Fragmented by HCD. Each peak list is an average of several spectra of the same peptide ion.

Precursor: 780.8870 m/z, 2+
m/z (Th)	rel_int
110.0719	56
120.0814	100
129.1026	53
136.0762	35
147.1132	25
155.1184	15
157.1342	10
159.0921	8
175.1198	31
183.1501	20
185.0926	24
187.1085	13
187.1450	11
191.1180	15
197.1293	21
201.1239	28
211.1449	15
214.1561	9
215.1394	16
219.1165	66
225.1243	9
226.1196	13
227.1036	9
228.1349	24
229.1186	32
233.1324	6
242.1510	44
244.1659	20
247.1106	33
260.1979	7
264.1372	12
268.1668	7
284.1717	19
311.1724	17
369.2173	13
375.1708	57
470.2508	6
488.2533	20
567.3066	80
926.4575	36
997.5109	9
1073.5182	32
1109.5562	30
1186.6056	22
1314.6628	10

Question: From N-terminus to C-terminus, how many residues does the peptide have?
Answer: Peptide length = 12 residues.

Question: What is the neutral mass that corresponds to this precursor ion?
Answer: Evaluating 2 × (m/z − 1.00728) gives 1559.759 Da.

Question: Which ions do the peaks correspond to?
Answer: immonium F = 120.0814, y(4) = 567.3066, a(2) = 219.1165, b(3) = 375.1708, immonium H = 110.0719, y(1)-H2O = 129.1026, int(QL) = 242.1510, y(7) = 926.4575, b(2) = 247.1106, y(8) = 1073.5182, y(1) = 147.1132, int(VQ) = 228.1349, y(9) = 1186.6056, b(4) = 488.2533, y(2) = 284.1717, b(3)-CH4SO = 311.1724, y(10) = 1314.6628, int(QL-CO) = 214.1561, immonium W = 159.0921, y(3) = 470.2508

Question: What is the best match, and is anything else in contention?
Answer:
* M[Oxidation]VQLFFPDPWHK - confident, 99%

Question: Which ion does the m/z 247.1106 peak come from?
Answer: That peak, m/z 247.1106, is b(2): the first 2 residues (MV), charge 1+.